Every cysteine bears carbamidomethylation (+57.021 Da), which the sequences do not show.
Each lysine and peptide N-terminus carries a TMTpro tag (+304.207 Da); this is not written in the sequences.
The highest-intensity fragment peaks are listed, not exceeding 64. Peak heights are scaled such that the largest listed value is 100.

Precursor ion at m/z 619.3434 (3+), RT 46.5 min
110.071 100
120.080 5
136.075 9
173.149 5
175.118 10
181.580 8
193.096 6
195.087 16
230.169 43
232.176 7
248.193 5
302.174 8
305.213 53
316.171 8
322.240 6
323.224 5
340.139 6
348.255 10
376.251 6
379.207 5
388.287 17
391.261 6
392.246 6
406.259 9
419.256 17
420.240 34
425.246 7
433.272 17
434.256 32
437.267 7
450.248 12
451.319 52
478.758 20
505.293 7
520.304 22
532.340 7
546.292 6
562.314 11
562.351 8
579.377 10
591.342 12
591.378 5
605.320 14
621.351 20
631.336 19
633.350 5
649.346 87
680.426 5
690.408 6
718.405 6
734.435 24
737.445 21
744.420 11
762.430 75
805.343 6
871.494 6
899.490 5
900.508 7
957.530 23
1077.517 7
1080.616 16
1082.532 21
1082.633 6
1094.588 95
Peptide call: ENTLHGYGTQK - 99%
Error: -0.1 ppm; Backbone bonds with an ion: 9 of 10; Neutral mass: 1855.008 Da; Stretches of unproven order: N2-T3
Fragment matches: imm H (110.071), y7 (1094.588), b3 (649.346), b4 (762.430), intact tag (305.213), y1 (451.319), b1 (434.256), a4 (734.435), y6 (957.530), a2 (520.304), y4 (737.445), a3 (621.351), b6++ (478.758), b3-H2O (631.336), internal HG (195.087), b5++ (450.248), b4-H2O (744.420), y2 (579.377), imm Y (136.075), a1 (406.259), y2-NH3 (562.351), y5 (900.508), a5 (871.494), b5 (899.490), y3 (680.426)

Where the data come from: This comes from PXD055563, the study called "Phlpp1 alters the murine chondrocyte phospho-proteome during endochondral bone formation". Sample organism: Mus musculus. Sample conditions: material: chondrocytes; extract: total protein (unenriched); fraction: 03. For digestion, trypsin was used. Instrument: Orbitrap Fusion Lumos.